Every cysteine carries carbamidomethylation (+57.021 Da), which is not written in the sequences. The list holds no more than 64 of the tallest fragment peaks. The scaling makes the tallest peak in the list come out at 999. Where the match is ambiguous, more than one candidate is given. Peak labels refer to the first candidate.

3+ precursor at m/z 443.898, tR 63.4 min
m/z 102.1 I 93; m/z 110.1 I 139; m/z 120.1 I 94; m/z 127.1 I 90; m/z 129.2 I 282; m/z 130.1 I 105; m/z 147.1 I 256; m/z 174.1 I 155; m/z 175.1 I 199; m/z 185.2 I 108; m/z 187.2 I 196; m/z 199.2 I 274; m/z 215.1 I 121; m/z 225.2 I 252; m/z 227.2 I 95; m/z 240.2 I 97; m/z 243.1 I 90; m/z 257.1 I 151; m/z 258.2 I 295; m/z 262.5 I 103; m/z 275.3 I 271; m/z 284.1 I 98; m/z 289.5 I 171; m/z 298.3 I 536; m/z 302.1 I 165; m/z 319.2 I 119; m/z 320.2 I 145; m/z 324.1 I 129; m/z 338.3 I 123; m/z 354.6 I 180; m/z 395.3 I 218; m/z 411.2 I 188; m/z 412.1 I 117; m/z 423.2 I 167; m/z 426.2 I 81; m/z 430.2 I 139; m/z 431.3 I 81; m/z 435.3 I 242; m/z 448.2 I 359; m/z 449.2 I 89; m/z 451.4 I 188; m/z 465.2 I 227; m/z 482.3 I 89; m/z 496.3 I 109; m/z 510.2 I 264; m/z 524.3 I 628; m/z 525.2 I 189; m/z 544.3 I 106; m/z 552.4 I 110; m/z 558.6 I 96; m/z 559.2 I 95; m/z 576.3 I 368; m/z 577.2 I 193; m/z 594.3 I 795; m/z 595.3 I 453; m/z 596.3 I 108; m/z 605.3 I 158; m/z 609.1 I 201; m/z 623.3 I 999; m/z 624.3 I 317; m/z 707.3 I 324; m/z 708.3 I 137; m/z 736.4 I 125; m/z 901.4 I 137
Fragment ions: 147.1: y1 +K, 465.2: y3 +W[+3.9949]Q, 594.3: y4 +E, 707.3: y5 +L, 609.1: y10 2+, 338.3: b3 +ISH, 524.3: b5 +GE, 623.3: b6 +V, 736.4: b7 +L, 257.1: y2-H2O, 258.2: y2-NH3, 448.2: y3-NH3, 576.3: y4-H2O, 320.2: b3-H2O, 605.3: b6-H2O, 110.1: imm H, 449.2: y3-NH3 M+1, 525.2: b5 M+1, 624.3: b6 M+1, 708.3: y5 M+1
Ranked matches:
#1 ISHGEVLEW[+3.9949]QK [very likely, 90%]
Chemical formula: C59H92N16O19
Calculated mass: 1328.6725 Da
Share of listed intensity explained: 46%
Bonds covered: 7 of 10
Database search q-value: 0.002
Source protein: Serrate RNA effector molecule homolog (Srrt, Q99MR6)
Position in protein: 653-663
Observed mass: 1328.672 Da
Stretches of unproven order: S2-H3, G4-E5, W9-Q10

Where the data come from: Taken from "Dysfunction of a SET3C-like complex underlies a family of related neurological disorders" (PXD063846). Sample source (organism): Mus musculus. Proteins were proteolysed with trypsin. MS/MS fragmentation: HCD. MS2 resolution: low (0.5 m/z tolerance).